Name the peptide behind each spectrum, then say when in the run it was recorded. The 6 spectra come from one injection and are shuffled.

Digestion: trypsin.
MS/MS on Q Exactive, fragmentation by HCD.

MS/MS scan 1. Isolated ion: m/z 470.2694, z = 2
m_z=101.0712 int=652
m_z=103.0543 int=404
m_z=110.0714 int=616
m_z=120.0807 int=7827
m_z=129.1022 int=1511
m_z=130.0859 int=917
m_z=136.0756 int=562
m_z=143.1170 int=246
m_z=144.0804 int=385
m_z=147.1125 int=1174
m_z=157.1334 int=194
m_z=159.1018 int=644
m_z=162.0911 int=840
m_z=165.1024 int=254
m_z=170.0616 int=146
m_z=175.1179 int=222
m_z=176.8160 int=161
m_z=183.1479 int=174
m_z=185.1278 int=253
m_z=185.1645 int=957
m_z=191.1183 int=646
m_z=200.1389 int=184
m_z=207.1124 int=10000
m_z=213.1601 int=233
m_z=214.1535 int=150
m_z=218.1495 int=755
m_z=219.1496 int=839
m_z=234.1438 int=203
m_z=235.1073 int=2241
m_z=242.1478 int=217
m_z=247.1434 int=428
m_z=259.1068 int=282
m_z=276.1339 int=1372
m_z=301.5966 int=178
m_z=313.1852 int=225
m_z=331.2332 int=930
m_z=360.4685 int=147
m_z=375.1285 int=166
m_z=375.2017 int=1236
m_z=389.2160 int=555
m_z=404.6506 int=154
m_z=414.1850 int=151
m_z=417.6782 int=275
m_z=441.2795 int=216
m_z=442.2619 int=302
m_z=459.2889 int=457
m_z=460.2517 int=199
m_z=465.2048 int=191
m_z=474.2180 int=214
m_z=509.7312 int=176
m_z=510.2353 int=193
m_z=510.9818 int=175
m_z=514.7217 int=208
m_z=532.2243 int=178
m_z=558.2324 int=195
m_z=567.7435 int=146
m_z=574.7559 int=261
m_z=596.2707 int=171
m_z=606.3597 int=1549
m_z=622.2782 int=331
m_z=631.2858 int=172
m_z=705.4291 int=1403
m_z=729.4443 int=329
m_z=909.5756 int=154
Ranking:
#1 SFVFQLAK [near certain, 99%]
Marked peaks:
m_z=101.0712 int=652 label=imm Q
m_z=103.0543 int=404 label=?
m_z=110.0714 int=616 label=?
m_z=120.0807 int=7827 label=imm F
m_z=129.1022 int=1511 label=y1-18
m_z=130.0859 int=917 label=y1-17
m_z=136.0756 int=562 label=?
m_z=143.1170 int=246 label=?
m_z=144.0804 int=385 label=?
m_z=147.1125 int=1174 label=y1
m_z=157.1334 int=194 label=int(LA-28)
m_z=159.1018 int=644 label=?
m_z=162.0911 int=840 label=?
m_z=165.1024 int=254 label=?
m_z=170.0616 int=146 label=?
m_z=175.1179 int=222 label=?
m_z=176.8160 int=161 label=?
m_z=183.1479 int=174 label=?
m_z=185.1278 int=253 label=int(LA)
m_z=185.1645 int=957 label=?
m_z=191.1183 int=646 label=?
m_z=200.1389 int=184 label=y2-18
m_z=207.1124 int=10000 label=a2
m_z=213.1601 int=233 label=?
m_z=214.1535 int=150 label=int(QL-28)
m_z=218.1495 int=755 label=y2
m_z=219.1496 int=839 label=int(FV-28)
m_z=234.1438 int=203 label=?
m_z=235.1073 int=2241 label=b2
m_z=242.1478 int=217 label=int(QL)
m_z=247.1434 int=428 label=int(FV)
m_z=259.1068 int=282 label=?
m_z=276.1339 int=1372 label=int(FQ)
m_z=301.5966 int=178 label=?
m_z=313.1852 int=225 label=int(QLA)
m_z=331.2332 int=930 label=y3
m_z=360.4685 int=147 label=?
m_z=375.1285 int=166 label=?
m_z=375.2017 int=1236 label=int(VFQ)
m_z=389.2160 int=555 label=int(FQL)
m_z=404.6506 int=154 label=?
m_z=414.1850 int=151 label=?
m_z=417.6782 int=275 label=?
m_z=441.2795 int=216 label=y4-18
m_z=442.2619 int=302 label=y4-17
m_z=459.2889 int=457 label=y4
m_z=460.2517 int=199 label=int(FQLA)
m_z=465.2048 int=191 label=?
m_z=474.2180 int=214 label=?
m_z=509.7312 int=176 label=?
m_z=510.2353 int=193 label=?
m_z=510.9818 int=175 label=?
m_z=514.7217 int=208 label=?
m_z=532.2243 int=178 label=?
m_z=558.2324 int=195 label=?
m_z=567.7435 int=146 label=?
m_z=574.7559 int=261 label=?
m_z=596.2707 int=171 label=?
m_z=606.3597 int=1549 label=y5
m_z=622.2782 int=331 label=?
m_z=631.2858 int=172 label=?
m_z=705.4291 int=1403 label=y6
m_z=729.4443 int=329 label=?
m_z=909.5756 int=154 label=?
RT (min): 89.8

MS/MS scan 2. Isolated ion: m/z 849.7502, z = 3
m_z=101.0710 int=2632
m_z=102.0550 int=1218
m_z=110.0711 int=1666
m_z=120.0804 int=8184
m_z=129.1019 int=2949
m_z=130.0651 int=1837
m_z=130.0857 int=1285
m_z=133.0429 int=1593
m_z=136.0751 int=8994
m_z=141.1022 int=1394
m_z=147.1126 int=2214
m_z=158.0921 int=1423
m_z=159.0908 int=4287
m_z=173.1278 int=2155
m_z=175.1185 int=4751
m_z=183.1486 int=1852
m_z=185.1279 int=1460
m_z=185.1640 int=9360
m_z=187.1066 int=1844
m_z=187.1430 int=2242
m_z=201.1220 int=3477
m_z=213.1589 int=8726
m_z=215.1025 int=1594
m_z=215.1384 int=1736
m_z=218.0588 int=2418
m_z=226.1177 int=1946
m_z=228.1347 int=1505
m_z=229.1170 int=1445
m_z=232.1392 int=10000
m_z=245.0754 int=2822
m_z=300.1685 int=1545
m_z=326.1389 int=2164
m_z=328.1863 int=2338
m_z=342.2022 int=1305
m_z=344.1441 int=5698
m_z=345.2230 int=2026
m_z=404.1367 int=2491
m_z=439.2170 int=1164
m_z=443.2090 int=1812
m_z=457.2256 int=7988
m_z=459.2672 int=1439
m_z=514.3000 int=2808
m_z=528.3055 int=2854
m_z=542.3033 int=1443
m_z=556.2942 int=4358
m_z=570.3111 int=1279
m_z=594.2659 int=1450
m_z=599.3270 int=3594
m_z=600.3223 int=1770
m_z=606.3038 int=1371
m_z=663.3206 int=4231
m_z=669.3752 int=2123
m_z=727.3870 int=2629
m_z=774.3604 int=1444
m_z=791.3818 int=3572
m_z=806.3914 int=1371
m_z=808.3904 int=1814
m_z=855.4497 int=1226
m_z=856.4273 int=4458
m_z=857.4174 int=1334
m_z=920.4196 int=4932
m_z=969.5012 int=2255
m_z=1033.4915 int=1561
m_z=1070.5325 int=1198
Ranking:
#1 LVEDVIWGC[+57.0215]VNQTLEQGM[+15.9949]NIGR [near certain, 99%]
Marked peaks:
m_z=101.0710 int=2632 label=imm Q
m_z=102.0550 int=1218 label=imm E
m_z=110.0711 int=1666 label=?
m_z=120.0804 int=8184 label=?
m_z=129.1019 int=2949 label=?
m_z=130.0651 int=1837 label=?
m_z=130.0857 int=1285 label=?
m_z=133.0429 int=1593 label=imm C(cam)
m_z=136.0751 int=8994 label=?
m_z=141.1022 int=1394 label=?
m_z=147.1126 int=2214 label=?
m_z=158.0921 int=1423 label=y1-17
m_z=159.0908 int=4287 label=imm W
m_z=173.1278 int=2155 label=?
m_z=175.1185 int=4751 label=y1
m_z=183.1486 int=1852 label=?
m_z=185.1279 int=1460 label=?
m_z=185.1640 int=9360 label=a2
m_z=187.1066 int=1844 label=int(DV-28)
m_z=187.1430 int=2242 label=int(TL-28)
m_z=201.1220 int=3477 label=int(VE-28)
m_z=213.1589 int=8726 label=b2
m_z=215.1025 int=1594 label=int(DV)
m_z=215.1384 int=1736 label=int(TL)
m_z=218.0588 int=2418 label=int(GC[+57.0215])
m_z=226.1177 int=1946 label=?
m_z=228.1347 int=1505 label=int(NI)
m_z=229.1170 int=1445 label=int(VE)
m_z=232.1392 int=10000 label=y2
m_z=245.0754 int=2822 label=int(ED)
m_z=300.1685 int=1545 label=int(IW)
m_z=326.1389 int=2164 label=?
m_z=328.1863 int=2338 label=int(DVI)
m_z=342.2022 int=1305 label=b3
m_z=344.1441 int=5698 label=int(VED)
m_z=345.2230 int=2026 label=y3
m_z=404.1367 int=2491 label=int(WGC[+57.0215])
m_z=439.2170 int=1164 label=b4-18
m_z=443.2090 int=1812 label=int(VEDV)
m_z=457.2256 int=7988 label=b4
m_z=459.2672 int=1439 label=y4
m_z=514.3000 int=2808 label=?
m_z=528.3055 int=2854 label=?
m_z=542.3033 int=1443 label=y5-64
m_z=556.2942 int=4358 label=b5
m_z=570.3111 int=1279 label=?
m_z=594.2659 int=1450 label=?
m_z=599.3270 int=3594 label=y6-64
m_z=600.3223 int=1770 label=?
m_z=606.3038 int=1371 label=y5
m_z=663.3206 int=4231 label=y6
m_z=669.3752 int=2123 label=b6
m_z=727.3870 int=2629 label=?
m_z=774.3604 int=1444 label=y7-17
m_z=791.3818 int=3572 label=y7
m_z=806.3914 int=1371 label=?
m_z=808.3904 int=1814 label=?
m_z=855.4497 int=1226 label=b7
m_z=856.4273 int=4458 label=y8-64
m_z=857.4174 int=1334 label=?
m_z=920.4196 int=4932 label=y8
m_z=969.5012 int=2255 label=y9-64
m_z=1033.4915 int=1561 label=y9
m_z=1070.5325 int=1198 label=?
RT (min): 158.6

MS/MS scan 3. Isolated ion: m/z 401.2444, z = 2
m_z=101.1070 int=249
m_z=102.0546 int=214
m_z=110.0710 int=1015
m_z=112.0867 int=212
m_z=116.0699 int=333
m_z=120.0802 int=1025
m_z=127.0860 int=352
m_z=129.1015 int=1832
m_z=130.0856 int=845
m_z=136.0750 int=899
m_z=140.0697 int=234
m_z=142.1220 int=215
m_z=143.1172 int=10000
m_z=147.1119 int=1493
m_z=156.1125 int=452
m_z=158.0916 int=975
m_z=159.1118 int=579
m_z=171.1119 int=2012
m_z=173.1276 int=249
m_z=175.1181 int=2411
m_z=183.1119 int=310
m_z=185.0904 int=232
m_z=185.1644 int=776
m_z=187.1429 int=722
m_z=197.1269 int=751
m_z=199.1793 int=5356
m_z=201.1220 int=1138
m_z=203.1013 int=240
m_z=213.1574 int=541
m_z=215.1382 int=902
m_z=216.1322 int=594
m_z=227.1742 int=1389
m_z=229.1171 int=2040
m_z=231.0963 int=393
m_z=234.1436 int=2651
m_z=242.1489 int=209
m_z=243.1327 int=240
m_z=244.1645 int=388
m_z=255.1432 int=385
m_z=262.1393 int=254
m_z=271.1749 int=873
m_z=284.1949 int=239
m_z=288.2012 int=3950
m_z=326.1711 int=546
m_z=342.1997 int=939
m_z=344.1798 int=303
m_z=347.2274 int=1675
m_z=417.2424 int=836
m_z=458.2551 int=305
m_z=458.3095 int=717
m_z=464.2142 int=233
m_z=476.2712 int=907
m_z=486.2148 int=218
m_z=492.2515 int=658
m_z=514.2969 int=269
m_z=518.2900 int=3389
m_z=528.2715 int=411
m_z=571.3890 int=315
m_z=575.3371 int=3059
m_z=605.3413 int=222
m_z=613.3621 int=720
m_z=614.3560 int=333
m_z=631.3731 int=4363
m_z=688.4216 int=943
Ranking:
#1 GILTEIR [near certain, 98%]
Marked peaks:
m_z=101.1070 int=249 label=?
m_z=102.0546 int=214 label=imm E
m_z=110.0710 int=1015 label=?
m_z=112.0867 int=212 label=imm R-17
m_z=116.0699 int=333 label=?
m_z=120.0802 int=1025 label=?
m_z=127.0860 int=352 label=?
m_z=129.1015 int=1832 label=?
m_z=130.0856 int=845 label=?
m_z=136.0750 int=899 label=?
m_z=140.0697 int=234 label=?
m_z=142.1220 int=215 label=?
m_z=143.1172 int=10000 label=a2
m_z=147.1119 int=1493 label=?
m_z=156.1125 int=452 label=?
m_z=158.0916 int=975 label=y1-17
m_z=159.1118 int=579 label=?
m_z=171.1119 int=2012 label=b2
m_z=173.1276 int=249 label=?
m_z=175.1181 int=2411 label=y1
m_z=183.1119 int=310 label=?
m_z=185.0904 int=232 label=?
m_z=185.1644 int=776 label=?
m_z=187.1429 int=722 label=int(LT-28)
m_z=197.1269 int=751 label=int(LT-18)
m_z=199.1793 int=5356 label=int(IL-28)
m_z=201.1220 int=1138 label=?
m_z=203.1013 int=240 label=int(TE-28)
m_z=213.1574 int=541 label=?
m_z=215.1382 int=902 label=int(LT)
m_z=216.1322 int=594 label=?
m_z=227.1742 int=1389 label=int(IL)
m_z=229.1171 int=2040 label=?
m_z=231.0963 int=393 label=int(TE)
m_z=234.1436 int=2651 label=?
m_z=242.1489 int=209 label=?
m_z=243.1327 int=240 label=int(EI)
m_z=244.1645 int=388 label=?
m_z=255.1432 int=385 label=?
m_z=262.1393 int=254 label=?
m_z=271.1749 int=873 label=y2-17
m_z=284.1949 int=239 label=b3
m_z=288.2012 int=3950 label=y2
m_z=326.1711 int=546 label=int(LTE-18)
m_z=342.1997 int=939 label=?
m_z=344.1798 int=303 label=int(LTE)
m_z=347.2274 int=1675 label=?
m_z=417.2424 int=836 label=y3
m_z=458.2551 int=305 label=?
m_z=458.3095 int=717 label=?
m_z=464.2142 int=233 label=?
m_z=476.2712 int=907 label=?
m_z=486.2148 int=218 label=?
m_z=492.2515 int=658 label=?
m_z=514.2969 int=269 label=?
m_z=518.2900 int=3389 label=y4
m_z=528.2715 int=411 label=?
m_z=571.3890 int=315 label=?
m_z=575.3371 int=3059 label=?
m_z=605.3413 int=222 label=?
m_z=613.3621 int=720 label=y5-18
m_z=614.3560 int=333 label=?
m_z=631.3731 int=4363 label=y5
m_z=688.4216 int=943 label=?
RT (min): 60.6

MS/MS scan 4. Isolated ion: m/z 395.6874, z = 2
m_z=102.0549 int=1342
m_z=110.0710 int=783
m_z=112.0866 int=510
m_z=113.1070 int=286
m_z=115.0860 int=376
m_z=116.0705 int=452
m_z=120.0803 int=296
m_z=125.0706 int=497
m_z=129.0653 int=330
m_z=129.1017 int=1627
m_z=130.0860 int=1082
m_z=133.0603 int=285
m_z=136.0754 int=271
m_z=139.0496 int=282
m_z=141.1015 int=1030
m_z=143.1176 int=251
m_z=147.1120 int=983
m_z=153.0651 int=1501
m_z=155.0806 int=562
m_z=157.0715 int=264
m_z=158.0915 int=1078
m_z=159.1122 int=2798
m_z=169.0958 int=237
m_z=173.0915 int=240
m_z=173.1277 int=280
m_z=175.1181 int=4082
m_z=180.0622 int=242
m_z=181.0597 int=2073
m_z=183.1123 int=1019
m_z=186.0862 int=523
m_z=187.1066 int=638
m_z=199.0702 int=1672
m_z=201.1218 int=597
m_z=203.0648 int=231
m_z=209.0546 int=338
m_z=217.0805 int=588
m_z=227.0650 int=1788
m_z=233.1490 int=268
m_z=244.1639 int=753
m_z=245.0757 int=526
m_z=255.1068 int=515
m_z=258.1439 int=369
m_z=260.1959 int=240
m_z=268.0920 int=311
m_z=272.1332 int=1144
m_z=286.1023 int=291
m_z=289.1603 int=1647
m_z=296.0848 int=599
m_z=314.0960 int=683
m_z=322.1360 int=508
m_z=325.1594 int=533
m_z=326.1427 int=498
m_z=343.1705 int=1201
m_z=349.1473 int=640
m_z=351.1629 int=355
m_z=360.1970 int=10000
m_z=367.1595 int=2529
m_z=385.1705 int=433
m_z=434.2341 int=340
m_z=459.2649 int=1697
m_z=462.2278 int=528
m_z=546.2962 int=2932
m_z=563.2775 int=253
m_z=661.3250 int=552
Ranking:
#1 EDSVANR [near certain, 99%]
Marked peaks:
m_z=102.0549 int=1342 label=a1
m_z=110.0710 int=783 label=?
m_z=112.0866 int=510 label=imm R-17
m_z=113.1070 int=286 label=?
m_z=115.0860 int=376 label=?
m_z=116.0705 int=452 label=?
m_z=120.0803 int=296 label=?
m_z=125.0706 int=497 label=?
m_z=129.0653 int=330 label=?
m_z=129.1017 int=1627 label=?
m_z=130.0860 int=1082 label=?
m_z=133.0603 int=285 label=?
m_z=136.0754 int=271 label=?
m_z=139.0496 int=282 label=?
m_z=141.1015 int=1030 label=?
m_z=143.1176 int=251 label=?
m_z=147.1120 int=983 label=?
m_z=153.0651 int=1501 label=?
m_z=155.0806 int=562 label=?
m_z=157.0715 int=264 label=?
m_z=158.0915 int=1078 label=y1-17
m_z=159.1122 int=2798 label=int(SV-28)
m_z=169.0958 int=237 label=int(SV-18)
m_z=173.0915 int=240 label=?
m_z=173.1277 int=280 label=?
m_z=175.1181 int=4082 label=y1
m_z=180.0622 int=242 label=?
m_z=181.0597 int=2073 label=?
m_z=183.1123 int=1019 label=?
m_z=186.0862 int=523 label=int(AN)
m_z=187.1066 int=638 label=int(SV)
m_z=199.0702 int=1672 label=?
m_z=201.1218 int=597 label=?
m_z=203.0648 int=231 label=int(DS)
m_z=209.0546 int=338 label=?
m_z=217.0805 int=588 label=a2
m_z=227.0650 int=1788 label=b2-18
m_z=233.1490 int=268 label=?
m_z=244.1639 int=753 label=?
m_z=245.0757 int=526 label=b2
m_z=255.1068 int=515 label=?
m_z=258.1439 int=369 label=int(SVA)
m_z=260.1959 int=240 label=?
m_z=268.0920 int=311 label=?
m_z=272.1332 int=1144 label=y2-17
m_z=286.1023 int=291 label=?
m_z=289.1603 int=1647 label=y2
m_z=296.0848 int=599 label=?
m_z=314.0960 int=683 label=b3-18
m_z=322.1360 int=508 label=?
m_z=325.1594 int=533 label=?
m_z=326.1427 int=498 label=?
m_z=343.1705 int=1201 label=y3-17
m_z=349.1473 int=640 label=?
m_z=351.1629 int=355 label=?
m_z=360.1970 int=10000 label=y3
m_z=367.1595 int=2529 label=?
m_z=385.1705 int=433 label=?
m_z=434.2341 int=340 label=?
m_z=459.2649 int=1697 label=y4
m_z=462.2278 int=528 label=?
m_z=546.2962 int=2932 label=y5
m_z=563.2775 int=253 label=?
m_z=661.3250 int=552 label=y6
RT (min): 3.7

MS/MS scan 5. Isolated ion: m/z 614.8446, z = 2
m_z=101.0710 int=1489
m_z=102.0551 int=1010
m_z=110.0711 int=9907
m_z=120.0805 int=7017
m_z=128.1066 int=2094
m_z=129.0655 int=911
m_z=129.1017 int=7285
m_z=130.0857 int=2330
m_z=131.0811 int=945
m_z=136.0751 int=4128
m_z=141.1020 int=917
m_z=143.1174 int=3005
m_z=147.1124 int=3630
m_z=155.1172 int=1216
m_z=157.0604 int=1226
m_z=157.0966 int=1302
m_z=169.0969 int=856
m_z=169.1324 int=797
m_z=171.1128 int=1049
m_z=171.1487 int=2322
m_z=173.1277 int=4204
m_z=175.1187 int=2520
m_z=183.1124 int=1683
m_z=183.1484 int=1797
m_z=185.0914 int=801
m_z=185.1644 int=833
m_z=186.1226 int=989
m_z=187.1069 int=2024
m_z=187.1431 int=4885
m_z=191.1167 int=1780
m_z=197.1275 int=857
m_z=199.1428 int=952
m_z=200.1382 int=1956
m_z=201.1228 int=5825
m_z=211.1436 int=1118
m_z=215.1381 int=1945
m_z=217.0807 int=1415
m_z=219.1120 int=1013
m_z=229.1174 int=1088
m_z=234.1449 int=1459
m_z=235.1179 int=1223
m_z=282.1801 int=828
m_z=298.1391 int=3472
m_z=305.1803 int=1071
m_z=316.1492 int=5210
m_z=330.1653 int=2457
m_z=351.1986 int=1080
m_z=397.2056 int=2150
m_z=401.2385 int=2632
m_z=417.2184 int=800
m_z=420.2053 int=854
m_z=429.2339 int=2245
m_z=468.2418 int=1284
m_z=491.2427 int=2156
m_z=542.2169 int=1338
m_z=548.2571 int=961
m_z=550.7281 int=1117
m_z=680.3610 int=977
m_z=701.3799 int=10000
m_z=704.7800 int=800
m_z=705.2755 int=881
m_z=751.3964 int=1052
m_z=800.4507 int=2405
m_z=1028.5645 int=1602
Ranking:
#1 VTDIVPIADASK [near certain, 99%]
Marked peaks:
m_z=101.0710 int=1489 label=?
m_z=102.0551 int=1010 label=?
m_z=110.0711 int=9907 label=?
m_z=120.0805 int=7017 label=?
m_z=128.1066 int=2094 label=?
m_z=129.0655 int=911 label=?
m_z=129.1017 int=7285 label=y1-18
m_z=130.0857 int=2330 label=y1-17
m_z=131.0811 int=945 label=?
m_z=136.0751 int=4128 label=?
m_z=141.1020 int=917 label=?
m_z=143.1174 int=3005 label=?
m_z=147.1124 int=3630 label=y1
m_z=155.1172 int=1216 label=?
m_z=157.0604 int=1226 label=?
m_z=157.0966 int=1302 label=?
m_z=169.0969 int=856 label=?
m_z=169.1324 int=797 label=?
m_z=171.1128 int=1049 label=?
m_z=171.1487 int=2322 label=?
m_z=173.1277 int=4204 label=a2
m_z=175.1187 int=2520 label=?
m_z=183.1124 int=1683 label=b2-18
m_z=183.1484 int=1797 label=?
m_z=185.0914 int=801 label=?
m_z=185.1644 int=833 label=?
m_z=186.1226 int=989 label=?
m_z=187.1069 int=2024 label=?
m_z=187.1431 int=4885 label=?
m_z=191.1167 int=1780 label=?
m_z=197.1275 int=857 label=?
m_z=199.1428 int=952 label=?
m_z=200.1382 int=1956 label=?
m_z=201.1228 int=5825 label=b2
m_z=211.1436 int=1118 label=?
m_z=215.1381 int=1945 label=?
m_z=217.0807 int=1415 label=?
m_z=219.1120 int=1013 label=?
m_z=229.1174 int=1088 label=?
m_z=234.1449 int=1459 label=y2
m_z=235.1179 int=1223 label=?
m_z=282.1801 int=828 label=int(PIA)
m_z=298.1391 int=3472 label=b3-18
m_z=305.1803 int=1071 label=y3
m_z=316.1492 int=5210 label=b3
m_z=330.1653 int=2457 label=int(TDI)
m_z=351.1986 int=1080 label=y7^2
m_z=397.2056 int=2150 label=int(PIAD)
m_z=401.2385 int=2632 label=a4
m_z=417.2184 int=800 label=?
m_z=420.2053 int=854 label=y4
m_z=429.2339 int=2245 label=b4
m_z=468.2418 int=1284 label=int(PIADA)
m_z=491.2427 int=2156 label=y5
m_z=542.2169 int=1338 label=?
m_z=548.2571 int=961 label=?
m_z=550.7281 int=1117 label=?
m_z=680.3610 int=977 label=?
m_z=701.3799 int=10000 label=y7
m_z=704.7800 int=800 label=?
m_z=705.2755 int=881 label=?
m_z=751.3964 int=1052 label=?
m_z=800.4507 int=2405 label=y8
m_z=1028.5645 int=1602 label=y10
RT (min): 68.7

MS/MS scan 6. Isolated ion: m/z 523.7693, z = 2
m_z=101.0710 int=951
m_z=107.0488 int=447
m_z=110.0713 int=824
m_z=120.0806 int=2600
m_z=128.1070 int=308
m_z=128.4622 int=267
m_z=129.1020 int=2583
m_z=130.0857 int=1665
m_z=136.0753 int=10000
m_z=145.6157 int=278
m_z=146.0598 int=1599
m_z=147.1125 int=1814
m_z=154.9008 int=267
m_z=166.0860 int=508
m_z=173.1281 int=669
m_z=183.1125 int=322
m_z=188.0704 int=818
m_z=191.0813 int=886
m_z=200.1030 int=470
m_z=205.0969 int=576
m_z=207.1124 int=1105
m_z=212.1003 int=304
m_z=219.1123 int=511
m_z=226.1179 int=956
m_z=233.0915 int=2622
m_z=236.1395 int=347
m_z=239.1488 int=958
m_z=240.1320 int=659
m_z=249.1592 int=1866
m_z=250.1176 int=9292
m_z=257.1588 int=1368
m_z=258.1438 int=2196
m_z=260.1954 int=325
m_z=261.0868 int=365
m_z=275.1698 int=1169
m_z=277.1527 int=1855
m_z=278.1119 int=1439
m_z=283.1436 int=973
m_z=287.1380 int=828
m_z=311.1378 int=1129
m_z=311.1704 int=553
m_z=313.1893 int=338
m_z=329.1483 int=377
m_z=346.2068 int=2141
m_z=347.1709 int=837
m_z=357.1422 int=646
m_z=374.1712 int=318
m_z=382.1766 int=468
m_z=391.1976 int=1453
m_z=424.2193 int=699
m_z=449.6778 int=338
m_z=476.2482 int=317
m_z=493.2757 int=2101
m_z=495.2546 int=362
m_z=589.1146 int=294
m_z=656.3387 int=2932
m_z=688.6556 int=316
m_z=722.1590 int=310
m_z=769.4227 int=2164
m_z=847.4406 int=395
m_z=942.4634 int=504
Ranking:
#1 NYLYFAQK [near certain, 99%]
Marked peaks:
m_z=101.0710 int=951 label=imm Q
m_z=107.0488 int=447 label=?
m_z=110.0713 int=824 label=?
m_z=120.0806 int=2600 label=imm F
m_z=128.1070 int=308 label=?
m_z=128.4622 int=267 label=?
m_z=129.1020 int=2583 label=y1-18
m_z=130.0857 int=1665 label=y1-17
m_z=136.0753 int=10000 label=imm Y
m_z=145.6157 int=278 label=?
m_z=146.0598 int=1599 label=?
m_z=147.1125 int=1814 label=y1
m_z=154.9008 int=267 label=?
m_z=166.0860 int=508 label=?
m_z=173.1281 int=669 label=?
m_z=183.1125 int=322 label=?
m_z=188.0704 int=818 label=?
m_z=191.0813 int=886 label=?
m_z=200.1030 int=470 label=int(AQ)
m_z=205.0969 int=576 label=?
m_z=207.1124 int=1105 label=?
m_z=212.1003 int=304 label=?
m_z=219.1123 int=511 label=int(FA)
m_z=226.1179 int=956 label=?
m_z=233.0915 int=2622 label=?
m_z=236.1395 int=347 label=?
m_z=239.1488 int=958 label=?
m_z=240.1320 int=659 label=?
m_z=249.1592 int=1866 label=int(YL-28)
m_z=250.1176 int=9292 label=a2
m_z=257.1588 int=1368 label=y2-18
m_z=258.1438 int=2196 label=y2-17
m_z=260.1954 int=325 label=?
m_z=261.0868 int=365 label=b2-17
m_z=275.1698 int=1169 label=y2
m_z=277.1527 int=1855 label=int(YL)
m_z=278.1119 int=1439 label=b2
m_z=283.1436 int=973 label=int(YF-28)
m_z=287.1380 int=828 label=?
m_z=311.1378 int=1129 label=int(YF)
m_z=311.1704 int=553 label=?
m_z=313.1893 int=338 label=?
m_z=329.1483 int=377 label=?
m_z=346.2068 int=2141 label=y3
m_z=347.1709 int=837 label=int(FAQ)
m_z=357.1422 int=646 label=?
m_z=374.1712 int=318 label=b3-17
m_z=382.1766 int=468 label=int(YFA)
m_z=391.1976 int=1453 label=b3
m_z=424.2193 int=699 label=int(LYF)
m_z=449.6778 int=338 label=?
m_z=476.2482 int=317 label=y4-17
m_z=493.2757 int=2101 label=y4
m_z=495.2546 int=362 label=?
m_z=589.1146 int=294 label=?
m_z=656.3387 int=2932 label=y5
m_z=688.6556 int=316 label=?
m_z=722.1590 int=310 label=?
m_z=769.4227 int=2164 label=y6
m_z=847.4406 int=395 label=?
m_z=942.4634 int=504 label=?
RT (min): 69.9